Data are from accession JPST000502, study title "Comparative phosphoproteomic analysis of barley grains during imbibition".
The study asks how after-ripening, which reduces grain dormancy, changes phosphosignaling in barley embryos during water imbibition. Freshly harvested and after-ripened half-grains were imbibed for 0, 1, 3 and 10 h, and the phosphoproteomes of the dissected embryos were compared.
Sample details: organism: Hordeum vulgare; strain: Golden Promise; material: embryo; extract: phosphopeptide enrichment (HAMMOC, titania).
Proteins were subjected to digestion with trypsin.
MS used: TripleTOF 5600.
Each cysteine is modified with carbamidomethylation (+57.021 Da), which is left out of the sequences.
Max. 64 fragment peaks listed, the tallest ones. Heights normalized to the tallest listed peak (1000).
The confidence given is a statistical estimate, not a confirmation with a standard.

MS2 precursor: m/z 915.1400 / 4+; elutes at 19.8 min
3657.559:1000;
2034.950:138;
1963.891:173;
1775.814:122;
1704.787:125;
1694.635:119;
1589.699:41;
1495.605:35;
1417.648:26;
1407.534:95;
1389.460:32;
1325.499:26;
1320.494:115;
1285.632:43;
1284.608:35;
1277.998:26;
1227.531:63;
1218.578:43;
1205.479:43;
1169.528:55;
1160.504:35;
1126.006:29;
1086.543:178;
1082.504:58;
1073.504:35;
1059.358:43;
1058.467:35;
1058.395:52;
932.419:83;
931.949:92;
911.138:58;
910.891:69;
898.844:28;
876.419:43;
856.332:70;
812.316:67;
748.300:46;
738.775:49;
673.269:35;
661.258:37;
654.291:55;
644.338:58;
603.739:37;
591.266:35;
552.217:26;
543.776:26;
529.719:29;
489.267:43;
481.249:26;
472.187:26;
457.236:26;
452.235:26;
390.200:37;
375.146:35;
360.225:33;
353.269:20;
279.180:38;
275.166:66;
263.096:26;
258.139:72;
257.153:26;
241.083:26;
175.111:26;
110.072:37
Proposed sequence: AKHDSDSDSDFDSSEATSAPRS[Phospho]PTPLEEEVDQK
Estimated confidence: likely
Runners-up: AKHDSDSDSDFDSSEATSAPRSPT[Phospho]PLEEEVDQK [long shot]; AKHDSDSDSDFDSSEATS[Phospho]APRSPTPLEEEVDQK [long shot]
The doubt is over which residue is modified.
Precursor neutral mass: 3656.531 Da
Ion assignments (top candidate): 110.072 -> imm. H | 390.200 -> y3 | 472.187 -> b9^2+ | 489.267 -> y4 | 543.776 -> y9^2+ | 654.291 -> b6 | 738.775 -> b14-18^2+ | 812.316 -> b15^2+ | 856.332 -> b8 | 910.891 -> prec-17^4+ | 911.138 -> prec-17^4+ 13C | 1058.395 -> b10 | 1073.504 -> y19-18^2+ | 1082.504 -> y19^2+ | 1086.543 -> y9 | 1126.006 -> y20^2+ | 1160.504 -> y21-18^2+ | 1169.528 -> y21^2+ | 1205.479 -> b11 | 1277.998 -> b24-17^2+ | 1284.608 -> y11 | 1320.494 -> b12 | 1407.534 -> b13 | 1589.699 -> y13-18 | 1694.635 -> b16 | 1704.787 -> y14 | 1775.814 -> y15 | 1963.891 -> y17 | 2034.950 -> y18 | 3657.559 -> prec